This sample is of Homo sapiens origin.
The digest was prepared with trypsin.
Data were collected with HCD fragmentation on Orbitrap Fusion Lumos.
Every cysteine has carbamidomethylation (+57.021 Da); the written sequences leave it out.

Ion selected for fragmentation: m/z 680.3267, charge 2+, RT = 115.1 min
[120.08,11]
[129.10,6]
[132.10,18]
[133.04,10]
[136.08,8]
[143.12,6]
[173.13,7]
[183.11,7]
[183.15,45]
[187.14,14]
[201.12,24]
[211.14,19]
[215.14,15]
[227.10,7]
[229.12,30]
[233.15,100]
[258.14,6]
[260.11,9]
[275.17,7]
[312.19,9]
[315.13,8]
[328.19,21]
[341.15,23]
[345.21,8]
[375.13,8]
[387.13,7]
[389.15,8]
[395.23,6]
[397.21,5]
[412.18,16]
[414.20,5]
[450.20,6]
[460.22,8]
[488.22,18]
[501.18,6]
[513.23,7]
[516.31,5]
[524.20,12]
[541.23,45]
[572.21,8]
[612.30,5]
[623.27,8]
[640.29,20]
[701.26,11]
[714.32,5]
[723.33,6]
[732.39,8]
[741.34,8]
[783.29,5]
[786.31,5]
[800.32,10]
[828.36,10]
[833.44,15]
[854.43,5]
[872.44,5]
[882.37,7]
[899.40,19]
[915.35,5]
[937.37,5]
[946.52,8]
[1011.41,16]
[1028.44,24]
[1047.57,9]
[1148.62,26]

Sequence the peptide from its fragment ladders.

The precursor has m/z 680.3267 and charge 2+, which gives a neutral mass of 1358.639 Da.

y series, read from the C-terminus, starting from water plus a proton (19.018):
y1 132.10: +113.08 = L/I
y2 233.15: +101.05 = T
y 872.44: +639.29 = a gap of unknown composition
Interval from the last y ion to the full peptide (MH+): 487.21 = a gap of unknown composition

The b ladder begins at 1.007 (a proton) and is read from the N-terminus:
b2 229.12: +228.11 = a gap (could be D + L/I, or E + V, or M + P, in either order)
b3 328.19: +99.07 = V
b4 488.22: +160.03 = C(+57.02)
b6 714.32: +226.10 = a gap (could be E + P, in either order)
b7 828.36: +114.04 = N
b8 899.40: +71.04 = A
b9 1028.44: +129.04 = E
End of the b ladder to MH+ - H2O: 313.20 = a gap of unknown composition

Given the precursor mass, the b ion at 1028.44 and the y ion at 233.15 break bonds that are 99.06 apart: V

Together the steps give [228.11]VC[226.10]NAEVTL, with each open stretch written as its mass. Mass does not tell L from I, so L stands for either.

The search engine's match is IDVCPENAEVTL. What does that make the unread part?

- ID: calculated 228.111, observed 228.11
- PE: calculated 226.095, observed 226.10
Its calculated mass is 1358.639 Da, and the precursor gives 1358.639.

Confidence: 99%
Labelled peaks: y1 132.10; immonium C(cam) 133.04; a2 201.12; y2-H2O 215.14; b2 229.12; y2 233.15; internal ENA 315.13; b3 328.19; internal PEN 341.15; internal DVC 375.13; internal CPE 387.13; internal PENA 412.18; internal NAEV 414.20; a4 460.22; b4 488.22; internal CPEN 501.18; internal PENAE 541.23; internal PENAEV 640.29; b6 714.32; b7 828.36; y8-H2O 854.43; y8 872.44; b8-NH3 882.37; b8 899.40; b9-NH3 1011.41; b9 1028.44